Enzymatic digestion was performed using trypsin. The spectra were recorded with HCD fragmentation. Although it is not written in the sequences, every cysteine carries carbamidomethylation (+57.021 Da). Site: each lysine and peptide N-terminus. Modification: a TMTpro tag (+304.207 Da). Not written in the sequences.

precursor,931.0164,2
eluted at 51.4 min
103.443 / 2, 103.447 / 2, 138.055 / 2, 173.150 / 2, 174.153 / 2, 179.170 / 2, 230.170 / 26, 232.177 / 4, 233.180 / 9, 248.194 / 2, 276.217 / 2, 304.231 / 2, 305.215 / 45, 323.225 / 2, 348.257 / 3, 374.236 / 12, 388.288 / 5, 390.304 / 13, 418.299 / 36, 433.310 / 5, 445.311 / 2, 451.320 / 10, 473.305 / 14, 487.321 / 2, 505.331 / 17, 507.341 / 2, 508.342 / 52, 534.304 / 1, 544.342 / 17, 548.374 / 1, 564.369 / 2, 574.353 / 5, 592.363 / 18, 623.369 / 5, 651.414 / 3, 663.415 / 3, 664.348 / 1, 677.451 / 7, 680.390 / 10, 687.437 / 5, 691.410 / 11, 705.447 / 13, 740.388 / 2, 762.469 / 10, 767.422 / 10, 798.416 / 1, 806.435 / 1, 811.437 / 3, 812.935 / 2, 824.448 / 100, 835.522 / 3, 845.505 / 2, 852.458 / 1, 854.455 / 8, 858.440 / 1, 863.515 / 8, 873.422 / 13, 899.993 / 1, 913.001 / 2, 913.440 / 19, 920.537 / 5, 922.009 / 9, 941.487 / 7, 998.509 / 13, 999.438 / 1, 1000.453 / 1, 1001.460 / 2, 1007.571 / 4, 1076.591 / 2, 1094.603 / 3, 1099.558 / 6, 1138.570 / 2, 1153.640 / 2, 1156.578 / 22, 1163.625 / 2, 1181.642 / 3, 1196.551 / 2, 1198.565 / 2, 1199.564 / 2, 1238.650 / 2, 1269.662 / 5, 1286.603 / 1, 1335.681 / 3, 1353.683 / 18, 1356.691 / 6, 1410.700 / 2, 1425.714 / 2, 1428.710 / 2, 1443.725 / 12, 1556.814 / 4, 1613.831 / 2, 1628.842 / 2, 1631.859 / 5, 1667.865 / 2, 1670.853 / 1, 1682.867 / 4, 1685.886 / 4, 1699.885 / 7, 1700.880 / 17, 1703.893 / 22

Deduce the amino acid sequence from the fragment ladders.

Neutral mass 1860.018 Da (precursor m/z 931.0164, 2+).

y ladder, read from the C-terminal end, beginning with water plus a proton (19.018):
y1 451.320: +432.302 = K(+304.21)
y2 508.342: +57.022 = G
y3 623.369: +115.027 = a gap consistent with D
y4 680.390: +57.021 = G
y5 767.422: +87.032 = S
y6 854.455: +87.033 = S
y7 941.487: +87.032 = S
y8 998.509: +57.022 = G
y9 1099.558: +101.049 = T
y10 1156.578: +57.020 = G
y11 1269.662: +113.084 = L/I
y12 1356.691: +87.029 = S
y13 1443.725: +87.034 = S
Delta (MH+ - last y): 417.30 = L/I with the terminal +304.21

Starting from a proton (1.007), the b series reads from the N-terminus:
b1 418.299: +417.292 = L/I with the terminal +304.21
b2 505.331: +87.032 = S
b3 592.363: +87.032 = S
b4 705.447: +113.084 = L/I
b5 762.469: +57.022 = G
b6 863.515: +101.046 = T
b7 920.537: +57.022 = G
b8 1007.571: +87.034 = S
b9 1094.603: +87.032 = S
b10 1181.642: +87.039 = S
b11 1238.650: +57.008 = G
b12 1353.683: +115.033 = a gap consistent with D
b13 1410.700: +57.017 = G
From the final b ion to the whole peptide (MH+ minus water): 432.31 = K(+304.21)

Combined: LSSLGTGSSSG[115.033 Da]GK. These steps give only the mass of each gap. L = Leu or Ile.

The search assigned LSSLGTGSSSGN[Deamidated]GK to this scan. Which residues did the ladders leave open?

115.033 = N[Deamidated] (calculated 115.027)
Calculated mass 1860.009 Da; observed 1860.018 Da.

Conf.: 99%
Marked peaks:
- whole tag, 305.215
- a1, 390.304
- b1, 418.299
- y1-H2O, 433.310
- y1, 451.320
- b2-H2O, 487.321
- b2, 505.331
- y2, 508.342
- a3, 564.369
- b3-H2O, 574.353
- b3, 592.363
- y3, 623.369
- a4, 677.451
- y4, 680.390
- b4-H2O, 687.437
- b4, 705.447
- b5, 762.469
- y5, 767.422
- a6, 835.522
- b6-H2O, 845.505
- y6, 854.455
- b6, 863.515
- b7, 920.537
- prec-H2O^2, 922.009
- y7, 941.487
- y8, 998.509
- b8, 1007.571
- b9-H2O, 1076.591
- b9, 1094.603
- y9, 1099.558
- y10-H2O, 1138.570
- a10, 1153.640
- y10, 1156.578
- b10-H2O, 1163.625
- b10, 1181.642
- b11, 1238.650
- y11, 1269.662
- b12-H2O, 1335.681
- b12, 1353.683
- y12, 1356.691
- b13, 1410.700
- y13-H2O, 1425.714
- y13, 1443.725